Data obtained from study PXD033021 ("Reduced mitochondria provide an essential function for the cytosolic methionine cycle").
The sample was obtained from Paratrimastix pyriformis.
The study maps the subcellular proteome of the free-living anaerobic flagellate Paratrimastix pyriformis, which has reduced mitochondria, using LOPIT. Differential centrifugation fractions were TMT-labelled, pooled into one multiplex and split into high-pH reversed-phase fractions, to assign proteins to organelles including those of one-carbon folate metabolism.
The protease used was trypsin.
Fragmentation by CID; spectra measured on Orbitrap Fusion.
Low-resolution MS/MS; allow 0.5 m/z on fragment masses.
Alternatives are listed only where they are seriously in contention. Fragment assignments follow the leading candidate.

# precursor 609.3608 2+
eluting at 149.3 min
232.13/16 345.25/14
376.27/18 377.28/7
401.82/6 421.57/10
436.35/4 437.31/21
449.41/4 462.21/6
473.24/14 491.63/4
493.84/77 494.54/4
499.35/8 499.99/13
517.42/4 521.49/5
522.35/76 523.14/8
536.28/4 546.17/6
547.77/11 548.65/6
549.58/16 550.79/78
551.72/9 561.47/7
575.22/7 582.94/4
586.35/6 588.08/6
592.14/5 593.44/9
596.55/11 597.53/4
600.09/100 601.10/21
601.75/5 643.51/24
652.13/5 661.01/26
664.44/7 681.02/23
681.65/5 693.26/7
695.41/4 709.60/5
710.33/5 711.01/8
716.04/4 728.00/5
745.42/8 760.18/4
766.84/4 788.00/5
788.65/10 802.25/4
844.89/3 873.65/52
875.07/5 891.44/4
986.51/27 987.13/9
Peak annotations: y3 +GGV 232.13 | y4 +I 345.25 | y6 +GA 473.24 | y7 +L 586.35 | y8 +G 643.51 | b2 +[TMT6plex]-MT 462.21 | b3 +L 575.22 | b5 +GL 745.42 | b7 +GA 873.65 | b8 +I 986.51 | precursor-H2O++ 600.09
Sequence: [TMT6plex]-MTLGLGAIGGV, probability 99%
Modifications: a TMT 6/10/11-plex tag on the N-terminus; Formula: C51[13C]4H97N12[15N]O15S; Calculated mass: 1216.7052 Da; Precursor mass error: +1.5 ppm; From protein: DOMON domain-containing protein (PAPYR_83, A0ABQ8UWN4); Protein positions: 76-86; Organism: Paratrimastix pyriformis; Peptide ends: one end was not made by the enzyme